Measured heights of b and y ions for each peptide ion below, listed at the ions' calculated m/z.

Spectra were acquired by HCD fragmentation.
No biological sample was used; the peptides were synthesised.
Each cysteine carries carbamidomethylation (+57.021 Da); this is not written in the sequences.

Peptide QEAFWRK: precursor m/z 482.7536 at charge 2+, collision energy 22
    147.113 | 8 y1
    258.108 | 35 b2
    303.214 | 14 y2
    318.684 | 13 y4²⁺
    329.146 | 14 b3
    354.203 | 21 y5²⁺
    409.701 | 57 b6²⁺
    418.724 | 9 y6²⁺
    476.214 | 2 b4
    489.293 | 44 y3
    636.362 | 37 y4
    707.399 | 100 y5
    818.394 | 8 b6
    836.441 | 17 y6

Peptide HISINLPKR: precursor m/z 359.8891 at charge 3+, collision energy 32
    175.119 | 36 y1
    200.637 | 13 y3²⁺
    251.150 | 43 b2
    303.214 | 15 y2
    338.182 | 20 b3
    400.267 | 100 y3
    414.259 | 3 y7²⁺
    451.266 | 14 b4
    452.274 | 3 b8²⁺
    513.351 | 13 y4
    565.309 | 24 b5
    627.394 | 24 y5
    678.393 | 1 b6
    740.478 | 4 y6
    827.510 | 8 y7

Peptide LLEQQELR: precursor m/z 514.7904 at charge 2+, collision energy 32
    175.119 | 11 y1
    227.175 | 28 b2
    288.203 | 15 y2
    337.185 | 2 y5²⁺
    356.218 | 3 b3
    417.246 | 11 y3
    458.248 | 3 y7²⁺
    545.304 | 20 y4
    673.363 | 37 y5
    802.405 | 100 y6
    915.489 | 20 y7